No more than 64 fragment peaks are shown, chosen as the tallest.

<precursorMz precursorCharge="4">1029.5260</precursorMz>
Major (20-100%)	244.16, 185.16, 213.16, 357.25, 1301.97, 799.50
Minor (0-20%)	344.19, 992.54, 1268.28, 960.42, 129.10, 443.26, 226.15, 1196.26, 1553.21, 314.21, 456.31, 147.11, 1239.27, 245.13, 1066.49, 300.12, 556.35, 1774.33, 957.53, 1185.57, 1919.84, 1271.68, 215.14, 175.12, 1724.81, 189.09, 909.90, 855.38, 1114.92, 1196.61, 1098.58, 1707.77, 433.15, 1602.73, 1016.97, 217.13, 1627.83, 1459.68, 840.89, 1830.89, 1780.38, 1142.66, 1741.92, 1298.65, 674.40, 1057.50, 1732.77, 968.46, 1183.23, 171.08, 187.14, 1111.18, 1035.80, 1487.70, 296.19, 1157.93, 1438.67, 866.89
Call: VLTSEDEYNLLSDRHFPDPLASSEKENTQPFVVLPK
Estimated probability: 90%
Alternative assignments: -
Calculated monoisotopic mass: 4114.0535 Da | Matched intensity: 64% | From protein: Protein Niban 1 (NIBAN1, Q9BZQ8) | Residues: 125-160 | Taxon: Homo sapiens | Stretches of unproven order: V1-L2, S4-F16, P17-D18, P19-K25, N27-Q29, P30-V32
Ion assignments:
ion	m/z
y1-H2O	129.10
y1	147.11
internal TS-H2O	171.08
a2	185.16
internal LT-CO	187.14
internal TS	189.09
b2	213.16
internal LT	215.14
internal FP-CO	217.13
y2-H2O	226.15
y2	244.16
internal FP	245.13
b3-H2O	296.19
b3	314.21
internal PFV	344.19
y3	357.25
internal TSED	433.15
internal PFVV	443.26
y4	456.31
internal PFVVL	556.35
y7	799.50
y18^2+	992.54
b18-H2O^2+	1057.50
b18^2+	1066.49
y20^2+	1098.58
y10	1142.66
y11	1271.68

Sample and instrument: Source organism: Homo sapiens. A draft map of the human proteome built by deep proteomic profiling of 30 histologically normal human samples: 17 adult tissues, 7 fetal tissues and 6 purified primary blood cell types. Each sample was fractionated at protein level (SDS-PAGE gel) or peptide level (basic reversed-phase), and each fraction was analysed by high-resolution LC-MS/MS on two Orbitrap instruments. Enzyme used for proteolysis: trypsin. Which fragmentation method? HCD.